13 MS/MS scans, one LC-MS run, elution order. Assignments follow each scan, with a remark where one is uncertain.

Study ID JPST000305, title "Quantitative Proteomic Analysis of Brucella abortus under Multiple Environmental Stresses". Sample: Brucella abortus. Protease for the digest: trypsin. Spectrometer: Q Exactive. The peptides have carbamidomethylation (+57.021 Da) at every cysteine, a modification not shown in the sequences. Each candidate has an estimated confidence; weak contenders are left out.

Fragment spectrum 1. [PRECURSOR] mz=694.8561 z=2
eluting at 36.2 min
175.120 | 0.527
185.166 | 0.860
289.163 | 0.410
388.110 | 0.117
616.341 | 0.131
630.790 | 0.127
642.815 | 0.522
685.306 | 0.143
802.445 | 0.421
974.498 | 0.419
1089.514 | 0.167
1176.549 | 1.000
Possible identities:
#1 VISDGDSVVIN(+0.98)NR, 0.80
#2 VISDGDSVVINN(+0.98)R, 0.20
Positional isomers that this scan does not fully resolve.
From protein: Outer membrane lipoprotein carrier protein LolA (BruAb1_1978, Q57AQ2); Position in protein: 107-119; Taxon: Brucella abortus
Peak assignments under the best match:
- 175.12: y1+
- 185.17: a2+
- 289.16: y2+
- 616.34: y5+
- 802.45: y7+
- 974.50: y9+
- 1089.51: y10+
- 1176.55: y11+

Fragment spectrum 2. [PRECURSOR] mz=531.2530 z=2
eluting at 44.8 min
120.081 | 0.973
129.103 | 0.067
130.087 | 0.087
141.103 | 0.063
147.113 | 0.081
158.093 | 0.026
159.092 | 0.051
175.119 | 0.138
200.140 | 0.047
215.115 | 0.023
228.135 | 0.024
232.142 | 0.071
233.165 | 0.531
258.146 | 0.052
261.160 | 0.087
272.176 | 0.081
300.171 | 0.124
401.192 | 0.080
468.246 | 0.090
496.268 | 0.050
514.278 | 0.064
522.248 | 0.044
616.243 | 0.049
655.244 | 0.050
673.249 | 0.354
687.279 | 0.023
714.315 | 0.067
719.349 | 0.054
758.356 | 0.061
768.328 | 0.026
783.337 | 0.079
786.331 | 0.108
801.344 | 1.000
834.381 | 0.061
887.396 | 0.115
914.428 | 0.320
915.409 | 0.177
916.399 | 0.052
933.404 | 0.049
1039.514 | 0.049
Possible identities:
#1 FLSMDAVEK and a sodium ion in place of a proton (+21.982 Da), position not fixed by the fragments, 0.90
From protein: Transketolase (tkt, Q57BF3); Position in protein: 16-24; Taxon: Brucella abortus
Peak assignments:
- 120.08: imm(F)
- 129.10: y1-H2O+
- 130.09: y1-NH3+
- 147.11: y1+
- 233.17: a2+
- 258.15: y2-H2O+
- 261.16: b2+
- 522.25: p-H2O++
- 616.24: b5+
- 687.28: b6+
- 714.32: y6+
- 783.34: y7-H2O+
- 801.34: y7+
- 914.43: y8+

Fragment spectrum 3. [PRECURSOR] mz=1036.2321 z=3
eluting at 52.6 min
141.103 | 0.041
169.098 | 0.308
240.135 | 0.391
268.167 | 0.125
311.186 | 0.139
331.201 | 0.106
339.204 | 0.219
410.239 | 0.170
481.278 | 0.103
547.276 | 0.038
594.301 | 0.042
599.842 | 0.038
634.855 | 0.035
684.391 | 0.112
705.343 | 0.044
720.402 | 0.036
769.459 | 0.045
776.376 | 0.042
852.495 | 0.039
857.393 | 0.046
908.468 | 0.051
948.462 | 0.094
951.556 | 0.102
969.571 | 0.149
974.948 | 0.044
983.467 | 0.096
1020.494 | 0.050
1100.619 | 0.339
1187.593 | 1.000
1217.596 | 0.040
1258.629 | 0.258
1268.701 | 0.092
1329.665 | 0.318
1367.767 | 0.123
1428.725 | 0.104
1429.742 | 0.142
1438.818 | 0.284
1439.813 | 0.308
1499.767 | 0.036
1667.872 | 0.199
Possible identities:
#1 KVTVQAAATVMPAVAPAAVAAPAAATASASEPSK selected as M+1, 0.90
Mods: none; Matched intensity: 89%; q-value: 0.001; From protein: Biotin carboxyl carrier protein of acetyl-CoA carboxylase (accB, Q57DK2); Position in protein: 42-75; Taxon: Brucella abortus; Residues whose order the peaks leave open: K1-A8, T9-V10, P12-A13, P16-A17, P22-A24, A25-T26, S28-A29, S30-E31, P32-K34
Peak assignments:
- 141.10: int. PA-CO
- 169.10: int. PA
- 240.14: int. APA
- 268.17: int. PAV
- 331.20: y3+
- 339.20: int. PAVA
- 410.24: int. PAAVA
- 481.28: int. PAAVAA
- 547.28: y5+
- 594.30: y13++
- 634.86: b13++
- 684.39: b14++
- 705.34: y7+
- 769.46: b8+
- 776.38: y8+
- 852.50: b9-H2O+
- 948.46: y10+
- 951.56: b10-H2O+
- 969.57: b10+
- 1100.62: b11+
- 1187.59: y13+
- 1258.63: y14+
- 1268.70: b13+
- 1329.67: y15+
- 1367.77: b14+
- 1428.73: y16+
- 1438.82: b15+
- 1439.81: b15+ iso1
- 1499.77: y17+
- 1667.87: y19+

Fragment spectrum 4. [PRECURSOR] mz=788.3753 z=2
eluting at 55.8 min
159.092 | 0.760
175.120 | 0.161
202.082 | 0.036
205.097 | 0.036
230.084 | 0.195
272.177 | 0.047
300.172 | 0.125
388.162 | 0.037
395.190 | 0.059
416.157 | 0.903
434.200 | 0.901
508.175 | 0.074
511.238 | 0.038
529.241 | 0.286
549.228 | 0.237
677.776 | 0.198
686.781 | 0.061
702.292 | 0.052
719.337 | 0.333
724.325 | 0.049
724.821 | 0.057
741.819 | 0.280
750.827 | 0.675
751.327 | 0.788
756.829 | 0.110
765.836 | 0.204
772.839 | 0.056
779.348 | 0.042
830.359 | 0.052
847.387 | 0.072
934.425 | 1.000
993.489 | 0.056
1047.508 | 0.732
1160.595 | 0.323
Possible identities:
#1 NDWLISQGLN(+0.98)SGDR, 0.99
Mods: deamidation on N10; Matched intensity: 66%; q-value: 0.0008; From protein: HlyD family secretion protein (BruAb1_0317, Q57F67); Position in protein: 345-358; Taxon: Brucella abortus; Residues whose order the peaks leave open: N1-W3, G8-L9, S11-D13
Peak assignments:
- 159.09: imm(W)
- 175.12: y1+
- 202.08: a2+
- 272.18: int. WL-CO
- 300.17: int. WL
- 388.16: a3+
- 416.16: b3+
- 434.20: y4+
- 529.24: b4+
- 549.23: y5+
- 719.34: y7+
- 830.36: y8-NH3+
- 847.39: y8+
- 934.43: y9+
- 1047.51: y10+
- 1160.60: y11+

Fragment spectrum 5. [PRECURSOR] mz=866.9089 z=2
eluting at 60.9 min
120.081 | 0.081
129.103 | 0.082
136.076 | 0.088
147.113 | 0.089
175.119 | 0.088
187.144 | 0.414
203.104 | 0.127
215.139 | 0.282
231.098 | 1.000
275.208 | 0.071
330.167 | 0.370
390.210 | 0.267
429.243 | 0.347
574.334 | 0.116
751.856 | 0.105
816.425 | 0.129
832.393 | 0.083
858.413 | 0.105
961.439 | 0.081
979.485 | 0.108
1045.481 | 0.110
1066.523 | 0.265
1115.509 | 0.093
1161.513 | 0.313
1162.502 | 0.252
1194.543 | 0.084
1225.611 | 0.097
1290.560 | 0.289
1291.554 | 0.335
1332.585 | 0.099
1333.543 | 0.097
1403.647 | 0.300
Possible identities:
#1 TEVLEAEEFFSPGQK, carrying a sodium ion in place of a proton (+21.982 Da) at an undetermined site, 0.90
From protein: Adenylosuccinate lyase (purB, Q57DQ7); Position in protein: 249-263; Taxon: Brucella abortus
Peak assignments:
- 120.08: imm(F)
- 129.10: y1-H2O+
- 147.11: y1+
- 203.10: a2+
- 231.10: b2+
- 330.17: b3+
- 429.24: y4+
- 751.86: y13++
- 961.44: y8+
- 1161.51: y10+
- 1290.56: y11+
- 1291.55: y11+ iso1
- 1403.65: y12+

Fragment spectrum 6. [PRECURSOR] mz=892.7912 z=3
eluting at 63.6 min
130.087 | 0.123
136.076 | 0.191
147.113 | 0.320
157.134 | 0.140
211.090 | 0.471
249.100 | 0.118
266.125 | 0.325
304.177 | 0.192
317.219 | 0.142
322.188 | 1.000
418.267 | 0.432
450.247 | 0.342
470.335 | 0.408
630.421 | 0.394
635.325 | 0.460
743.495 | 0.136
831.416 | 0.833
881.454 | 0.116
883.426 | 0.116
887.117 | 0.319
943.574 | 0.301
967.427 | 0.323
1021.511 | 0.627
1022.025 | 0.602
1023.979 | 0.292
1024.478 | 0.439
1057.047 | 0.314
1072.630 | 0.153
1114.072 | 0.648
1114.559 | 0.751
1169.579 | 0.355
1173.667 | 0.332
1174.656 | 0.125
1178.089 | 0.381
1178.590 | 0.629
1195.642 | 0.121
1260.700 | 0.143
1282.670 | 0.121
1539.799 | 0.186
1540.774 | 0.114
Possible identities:
#1 AIHQNAPEYIEQSTEAEILVTGIK with a sodium ion in place of a proton (+21.982 Da) (unlocalised), 0.90
From protein: ATP synthase subunit beta (atpD, Q57B88); Position in protein: 158-181; Taxon: Brucella abortus
Peak assignments:
- 130.09: y1-NH3+
- 136.08: imm(Y)
- 147.11: y1+
- 157.13: a2+
- 266.13: int. HQ
- 304.18: b3-H2O+
- 317.22: y3+
- 322.19: b3+
- 418.27: y4+
- 450.25: b4+
- 630.42: y6+
- 635.33: b6+
- 743.50: y7+
- 831.42: y22+++
- 887.12: p-NH3+++
- 943.57: y9+
- 967.43: b17++
- 1021.51: y18++
- 1023.98: b18++
- 1024.48: b9+
- 1057.05: y19++
- 1072.63: y10+
- 1114.07: y20++
- 1169.58: y21-NH3++
- 1173.67: y11+
- 1178.09: y21++
- 1178.59: y21++ iso1
- 1260.70: y12+
- 1539.80: y14+

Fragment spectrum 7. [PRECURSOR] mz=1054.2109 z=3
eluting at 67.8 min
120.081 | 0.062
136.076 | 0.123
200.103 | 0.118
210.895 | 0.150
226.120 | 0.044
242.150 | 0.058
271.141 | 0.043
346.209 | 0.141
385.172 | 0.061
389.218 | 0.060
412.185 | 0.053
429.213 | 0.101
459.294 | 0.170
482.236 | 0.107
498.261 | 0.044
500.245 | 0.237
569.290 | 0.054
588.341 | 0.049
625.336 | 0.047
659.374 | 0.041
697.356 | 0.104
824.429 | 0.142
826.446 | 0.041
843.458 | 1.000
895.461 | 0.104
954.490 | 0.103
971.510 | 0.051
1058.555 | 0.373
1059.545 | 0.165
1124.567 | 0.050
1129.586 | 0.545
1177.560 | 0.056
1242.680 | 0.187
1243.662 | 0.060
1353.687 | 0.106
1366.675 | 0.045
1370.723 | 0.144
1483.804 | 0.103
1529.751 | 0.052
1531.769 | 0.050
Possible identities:
#1 AQASAAPQVASAAGAGGYFIQIASQPSAELAQK selected as M+1, 0.99
Mods: none; Matched intensity: 88%; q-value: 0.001; From protein: SPOR domain-containing protein (BruAb1_0890, Q57DM9); Position in protein: 896-928; Taxon: Brucella abortus; Residues whose order the peaks leave open: A1-Q2, S4-A5, P7-V9, S11-A13, G14-A15, P26-S27, A31-K33
Peak assignments:
- 120.08: imm(F)
- 136.08: imm(Y)
- 200.10: b2+
- 226.12: int. PQ
- 242.15: int. IQ
- 271.14: b3+
- 346.21: y3+
- 385.17: int. PSAE
- 389.22: int. FIQ
- 412.19: b5-NH3+
- 429.21: b5+
- 459.29: y4+
- 482.24: b6-H2O+
- 498.26: int. PSAEL
- 500.25: b6+
- 569.29: int. PSAELA
- 588.34: y5+
- 659.37: y6+
- 824.43: b9+
- 826.45: y8-NH3+
- 843.46: y8+
- 895.46: b10+
- 954.49: y18++
- 971.51: y9+
- 1058.56: y10+
- 1124.57: b13+
- 1129.59: y11+
- 1242.68: y12+
- 1353.69: y13-NH3+
- 1366.68: b17+
- 1370.72: y13+
- 1483.80: y14+
- 1529.75: b18+

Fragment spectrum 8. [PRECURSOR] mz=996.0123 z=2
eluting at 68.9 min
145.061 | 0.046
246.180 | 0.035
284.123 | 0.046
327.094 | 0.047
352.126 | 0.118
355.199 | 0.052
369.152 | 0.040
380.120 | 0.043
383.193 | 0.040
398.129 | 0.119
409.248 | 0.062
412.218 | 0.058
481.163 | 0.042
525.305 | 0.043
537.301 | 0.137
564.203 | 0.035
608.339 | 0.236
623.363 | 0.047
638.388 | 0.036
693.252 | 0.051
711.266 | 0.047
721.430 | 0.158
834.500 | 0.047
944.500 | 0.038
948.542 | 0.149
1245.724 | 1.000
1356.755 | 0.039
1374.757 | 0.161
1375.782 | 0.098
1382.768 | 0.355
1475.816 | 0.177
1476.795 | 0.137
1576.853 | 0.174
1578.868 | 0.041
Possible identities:
#1 NGN(+0.98)GATTEPSLNILAQYVK, 0.70
#2 N(+0.98)GNGATTEPSLNILAQYVK, 0.20
From protein: Protein-export protein SecB (secB, P0C125); Position in protein: 11-29; Taxon: Brucella abortus
Peak assignments under the best match:
- 246.18: y2+
- 327.09: b4-NH3+
- 398.13: b5-NH3+
- 409.25: y3+
- 412.22: int. PSLN
- 525.31: int. PSLNI
- 537.30: y4+
- 608.34: y5+
- 623.36: y11++
- 638.39: int. PSLNIL
- 721.43: y6+
- 834.50: y7+
- 948.54: y8+
- 1245.72: y11+
- 1356.76: y12-H2O+
- 1374.76: y12+
- 1475.82: y13+
- 1576.85: y14+

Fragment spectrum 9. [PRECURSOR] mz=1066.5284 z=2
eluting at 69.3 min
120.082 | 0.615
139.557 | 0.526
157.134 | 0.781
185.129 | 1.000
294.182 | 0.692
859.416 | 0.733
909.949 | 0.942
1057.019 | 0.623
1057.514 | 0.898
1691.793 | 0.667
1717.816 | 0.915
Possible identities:
#1 ALETPDTTLVLSPDSEFFK plus a sodium ion in place of a proton (+21.982 Da), site not determined, 0.40
Peak assignments:
- 120.08: imm(F)
- 157.13: a2+
- 185.13: b2+
- 294.18: y2+
- 859.42: y15++
- 909.95: y16++
- 1057.51: p-H2O++
- 1691.79: b16+
- 1717.82: y15+

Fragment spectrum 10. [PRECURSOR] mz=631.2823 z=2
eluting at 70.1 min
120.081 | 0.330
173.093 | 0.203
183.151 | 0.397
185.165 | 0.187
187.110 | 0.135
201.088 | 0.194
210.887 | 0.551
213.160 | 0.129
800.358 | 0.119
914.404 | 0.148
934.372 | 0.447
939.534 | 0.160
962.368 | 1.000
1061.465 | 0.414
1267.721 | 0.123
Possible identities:
#1 AEFNAMFEPIA + a sodium ion in place of a proton (+21.982 Da) (site open), 0.40
Peak assignments:
- 120.08: imm(F)
- 173.09: a2+
- 201.09: b2+
- 800.36: y7+
- 914.40: y8+
- 934.37: a8+
- 962.37: b8+
- 1061.47: y9+

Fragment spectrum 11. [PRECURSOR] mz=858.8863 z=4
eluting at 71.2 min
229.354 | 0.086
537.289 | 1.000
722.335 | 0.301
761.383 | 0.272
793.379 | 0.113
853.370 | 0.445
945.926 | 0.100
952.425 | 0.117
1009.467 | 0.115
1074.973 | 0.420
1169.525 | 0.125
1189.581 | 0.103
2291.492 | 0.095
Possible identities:
#1 DAHPMAVMVGCLGAMSAFYHDSTDITDPHQR selected as M+2, 0.60
Peak assignments:
- 537.29: y4+
- 722.34: b7+
- 853.37: b8+
- 952.43: b9+
- 1009.47: b10+
- 1074.97: y19++

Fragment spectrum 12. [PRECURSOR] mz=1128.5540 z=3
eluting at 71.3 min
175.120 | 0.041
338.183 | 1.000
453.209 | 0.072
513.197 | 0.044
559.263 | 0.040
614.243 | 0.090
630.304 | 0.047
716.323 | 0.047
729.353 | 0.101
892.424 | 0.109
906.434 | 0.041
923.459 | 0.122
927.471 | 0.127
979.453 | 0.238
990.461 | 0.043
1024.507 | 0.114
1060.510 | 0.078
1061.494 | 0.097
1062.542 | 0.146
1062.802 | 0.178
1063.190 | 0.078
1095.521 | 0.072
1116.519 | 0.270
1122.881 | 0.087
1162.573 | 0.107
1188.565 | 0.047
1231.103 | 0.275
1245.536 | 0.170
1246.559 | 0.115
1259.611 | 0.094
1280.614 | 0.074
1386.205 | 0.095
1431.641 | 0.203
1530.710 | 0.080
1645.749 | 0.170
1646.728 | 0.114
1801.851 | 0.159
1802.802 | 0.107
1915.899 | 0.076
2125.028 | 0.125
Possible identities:
#1 TPN(+0.98)GENPLVHGAAPILGVDVWEHSYYIDYR, 0.75
#2 TPNGEN(+0.98)PLVHGAAPILGVDVWEHSYYIDYR, 0.15
Positional isomers that this scan does not fully resolve.
From protein: Superoxide dismutase (BruAb1_0588, Q57EG8); Position in protein: 142-171; Taxon: Brucella abortus
Peak assignments under the best match:
- 175.12: y1+
- 338.18: y2+
- 453.21: y3+
- 513.20: int. PN(+0.98)GEN
- 559.26: b11++
- 614.24: b6+
- 630.30: b13++
- 716.32: y10++
- 729.35: y5+
- 892.42: y6+
- 906.43: b9-NH3+
- 923.46: b9+
- 927.47: b19++
- 979.45: y7+
- 1060.51: b10+
- 1116.52: y8+
- 1122.88: p-NH3+++
- 1162.57: y20++
- 1188.57: b12+
- 1231.10: y21++
- 1245.54: y9+
- 1259.61: b13+
- 1280.61: y22++
- 1431.64: y10+
- 1530.71: y11+
- 1645.75: y12+
- 1801.85: y14+
- 2125.03: y17+

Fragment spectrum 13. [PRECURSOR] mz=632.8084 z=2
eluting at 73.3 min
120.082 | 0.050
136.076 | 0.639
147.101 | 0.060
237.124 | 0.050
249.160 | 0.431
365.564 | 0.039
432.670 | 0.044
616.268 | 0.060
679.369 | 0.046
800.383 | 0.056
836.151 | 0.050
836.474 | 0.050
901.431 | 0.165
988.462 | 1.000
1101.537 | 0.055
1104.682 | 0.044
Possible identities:
#1 YLSTALFEGLE with a sodium ion in place of a proton (+21.982 Da) (unlocalised), 0.90
From protein: cysteine synthase (BAB1_1968, Q2YLV2); Position in protein: 315-325; Taxon: Brucella abortus
Peak assignments:
- 120.08: imm(F)
- 136.08: imm(Y)
- 249.16: a2+
- 800.38: y7+
- 901.43: y8+
- 988.46: y9+
- 1101.54: y10+